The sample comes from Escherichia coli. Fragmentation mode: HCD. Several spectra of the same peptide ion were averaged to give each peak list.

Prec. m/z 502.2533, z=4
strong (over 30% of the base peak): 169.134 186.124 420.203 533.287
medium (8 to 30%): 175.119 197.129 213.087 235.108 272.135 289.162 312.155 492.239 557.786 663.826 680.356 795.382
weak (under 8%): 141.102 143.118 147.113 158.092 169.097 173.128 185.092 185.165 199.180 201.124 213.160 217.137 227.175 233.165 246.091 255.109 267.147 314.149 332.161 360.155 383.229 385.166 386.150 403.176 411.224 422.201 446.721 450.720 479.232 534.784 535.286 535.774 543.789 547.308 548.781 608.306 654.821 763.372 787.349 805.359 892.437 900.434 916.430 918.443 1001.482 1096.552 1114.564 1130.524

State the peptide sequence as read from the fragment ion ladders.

For the precursor at m/z 502.2533 in charge state 4+, the neutral mass is 2004.984 Da.

In the y series, reading runs from the C-terminus and begins at water plus a proton (19.018):
y1 175.119: +156.101 = R
y2 289.162: +114.043 = N
y3 420.203: +131.041 = M
y4 533.287: +113.084 = L/I
y5 680.356: +147.069 = F
y6 795.382: +115.026 = D
y7 892.437: +97.055 = P
Step from the final y ion to the whole peptide (MH+): 1113.55 = unidentified residues

The b series goes from the N-terminus, and its starting value is a proton (1.007):
b2 197.129: +196.122 = possibly P + V (order not shown)
b3 312.155: +115.026 = D
b4 411.224: +99.069 = V
b ion 763.372: +352.148 = unidentified residues
b ion 900.434: +137.062 = H
b ion 1001.482: +101.048 = T
b ion 1114.564: +113.082 = L/I

The steps fix <gap 196.122>DV<gap 352.148>HTLPDFLMNR, where a mass stands for residues that they leave open. Leu and Ile weigh the same, so both are written L.

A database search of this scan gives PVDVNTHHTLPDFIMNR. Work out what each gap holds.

196.122: PV, 196.121 by calculation
352.148: NTH, 352.150 by calculation
Calculated mass 2004.984 Da; observed 2004.984 Da.

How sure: 99%
Identified fragments:
175.119  y1
289.162  y2
420.203  y3
533.287  y4
267.147  y4++
680.356  y5
795.382  y6
892.437  y7
446.721  y7++
197.129  b2
312.155  b3
411.224  b4
763.372  b7
900.434  b8
450.720  b8++
1001.482  b9
1114.564  b10
557.786  b10++
663.826  b12++
158.092  y1-NH3
272.135  y2-NH3
403.176  y3-NH3
608.306  b6-H2O
492.239  b9-H2O++
1096.552  b10-H2O
548.781  b10-H2O++
654.821  b12-H2O++
169.134  a2
383.229  a4
185.092  int. PD-CO
213.087  int. PD
246.091  int. MN
360.155  int. PDF